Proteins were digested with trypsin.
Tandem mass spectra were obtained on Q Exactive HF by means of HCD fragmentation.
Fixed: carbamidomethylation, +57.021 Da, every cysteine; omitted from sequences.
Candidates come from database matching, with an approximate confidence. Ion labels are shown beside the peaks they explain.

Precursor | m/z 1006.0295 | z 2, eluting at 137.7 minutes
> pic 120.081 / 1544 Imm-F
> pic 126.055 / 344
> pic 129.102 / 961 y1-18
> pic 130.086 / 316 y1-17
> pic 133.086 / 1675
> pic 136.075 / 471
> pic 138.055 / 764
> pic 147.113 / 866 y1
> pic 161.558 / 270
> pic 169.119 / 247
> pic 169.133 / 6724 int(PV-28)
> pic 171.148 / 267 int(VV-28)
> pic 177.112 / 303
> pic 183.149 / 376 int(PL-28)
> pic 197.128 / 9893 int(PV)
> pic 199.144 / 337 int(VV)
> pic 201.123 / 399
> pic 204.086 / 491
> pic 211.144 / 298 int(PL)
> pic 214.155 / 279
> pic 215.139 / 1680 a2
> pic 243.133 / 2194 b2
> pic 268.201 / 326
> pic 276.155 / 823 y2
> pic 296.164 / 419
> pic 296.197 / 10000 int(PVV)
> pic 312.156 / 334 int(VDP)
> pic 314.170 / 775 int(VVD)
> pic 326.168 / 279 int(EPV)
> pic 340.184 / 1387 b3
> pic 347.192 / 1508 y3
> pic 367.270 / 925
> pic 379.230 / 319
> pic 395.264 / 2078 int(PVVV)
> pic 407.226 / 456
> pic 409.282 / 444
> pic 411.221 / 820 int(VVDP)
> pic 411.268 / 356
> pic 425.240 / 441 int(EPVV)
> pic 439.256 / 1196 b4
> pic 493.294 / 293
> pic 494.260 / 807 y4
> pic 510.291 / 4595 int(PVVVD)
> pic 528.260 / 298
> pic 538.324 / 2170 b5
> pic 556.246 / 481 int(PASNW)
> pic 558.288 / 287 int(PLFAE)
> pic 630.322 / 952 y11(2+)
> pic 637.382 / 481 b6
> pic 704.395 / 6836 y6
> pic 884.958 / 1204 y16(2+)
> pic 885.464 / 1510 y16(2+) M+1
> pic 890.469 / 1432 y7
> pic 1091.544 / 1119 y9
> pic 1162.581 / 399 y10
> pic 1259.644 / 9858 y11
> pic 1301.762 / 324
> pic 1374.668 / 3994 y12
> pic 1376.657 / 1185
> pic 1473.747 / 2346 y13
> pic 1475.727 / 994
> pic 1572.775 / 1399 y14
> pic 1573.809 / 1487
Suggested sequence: LEPVVVDPASNWPLFAEK
Confidence: near certain, 99%
Mods: none
Formula: C95H143N21O27
Precursor error: -0.9 ppm
Cleavages seen: 14 of 17
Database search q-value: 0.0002